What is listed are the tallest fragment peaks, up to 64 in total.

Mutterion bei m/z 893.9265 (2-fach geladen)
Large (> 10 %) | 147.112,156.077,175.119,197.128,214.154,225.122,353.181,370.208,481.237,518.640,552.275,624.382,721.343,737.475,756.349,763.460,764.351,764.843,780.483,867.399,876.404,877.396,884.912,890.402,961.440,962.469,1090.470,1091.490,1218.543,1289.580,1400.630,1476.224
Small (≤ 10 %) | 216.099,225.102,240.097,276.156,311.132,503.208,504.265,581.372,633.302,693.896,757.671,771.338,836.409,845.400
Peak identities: y1 = 147.112, a2 = 214.154, b2-NH3 = 225.122, y2 = 276.156, b3-NH3 = 353.181, b3 = 370.208, b4-NH3 = 481.237, y4 = 504.265, b5-NH3 = 552.275, y5 = 633.302, y14-H2O 2+ = 764.351, y14-NH3 2+ = 764.843, precursor-H2O 2+ = 884.912, y8 = 890.402, y9 = 961.440, y10 = 1090.470, y11 = 1218.543, y12 = 1289.580, y13-NH3 = 1400.630
Suggested sequence: QLQQAQEAGAEEEVEK, 0.99
Modifications: none
Calculated mass: 1785.8381 Da
Mass error: +0.2 ppm
Matched intensity: 38%
Source protein: Flap endonuclease 1 (Fen1, Q5XIP6)
Observed mass: 1785.838 Da

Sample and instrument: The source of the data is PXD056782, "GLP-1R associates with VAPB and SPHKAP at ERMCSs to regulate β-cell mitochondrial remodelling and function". Organism: Rattus norvegicus. Anti-FLAG bead pull-down of SNAP/FLAG-hGLP-1R from INS-1 832/3 lysates; on-bead trypsin digestion in 1 M urea, C18 desalting; nano-LC on 75 cm C18 column, 90 min gradient; Q Exactive positive-mode DDA top-12 HCD. Sample details: material: beta cell line (insulinoma cells); extract: anti-FLAG co-immunoprecipitate, on-bead tryptic digest. Proteins were proteolysed with trypsin. Recorded with HCD fragmentation (instrument: Q Exactive).